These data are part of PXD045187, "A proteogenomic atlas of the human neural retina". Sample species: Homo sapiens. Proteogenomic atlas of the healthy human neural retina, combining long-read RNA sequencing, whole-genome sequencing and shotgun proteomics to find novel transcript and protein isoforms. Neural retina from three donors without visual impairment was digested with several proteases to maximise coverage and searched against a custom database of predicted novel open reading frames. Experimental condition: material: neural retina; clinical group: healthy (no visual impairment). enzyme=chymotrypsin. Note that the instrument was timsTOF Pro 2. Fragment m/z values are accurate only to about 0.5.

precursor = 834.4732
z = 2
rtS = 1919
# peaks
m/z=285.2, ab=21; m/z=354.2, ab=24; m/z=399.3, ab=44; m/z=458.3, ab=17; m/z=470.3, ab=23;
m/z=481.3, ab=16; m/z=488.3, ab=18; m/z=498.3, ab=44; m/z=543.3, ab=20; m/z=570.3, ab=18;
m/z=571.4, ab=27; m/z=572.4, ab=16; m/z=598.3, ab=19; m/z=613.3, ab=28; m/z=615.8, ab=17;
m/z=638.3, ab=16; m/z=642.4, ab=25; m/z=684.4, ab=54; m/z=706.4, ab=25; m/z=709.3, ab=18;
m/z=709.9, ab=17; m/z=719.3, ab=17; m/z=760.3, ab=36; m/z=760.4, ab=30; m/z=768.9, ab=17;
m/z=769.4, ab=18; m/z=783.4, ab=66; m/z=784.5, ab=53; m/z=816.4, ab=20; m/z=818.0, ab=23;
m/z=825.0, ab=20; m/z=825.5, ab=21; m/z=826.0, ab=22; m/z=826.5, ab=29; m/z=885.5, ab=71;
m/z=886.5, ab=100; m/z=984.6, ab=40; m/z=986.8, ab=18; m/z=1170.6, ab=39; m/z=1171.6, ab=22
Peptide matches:
  GKVNVDAVGGEALGRLL, probability 99%
PTMs: none | Error: -2.9 ppm | Share of listed intensity explained: 49% | Bond coverage: 10 of 16 | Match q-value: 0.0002 | From protein: Hemoglobin subunit delta (HBD, P02042) | Taxon: Homo sapiens | Residues the ladder does not order: G1-V3, G9-E11, G14-L16
Marked peaks:
ion	m/z
y4	458.3
y5	571.4
y6	642.4
y9	885.5
y10	984.6
y12	1170.6
b3	285.2
b4	399.3
b5	498.3
b6	613.3
b7	684.4
b8	783.4
b16²⁺	768.9
b5-NH3	481.3
a5	470.3
prec-H2O²⁺	825.5
y12+i	1171.6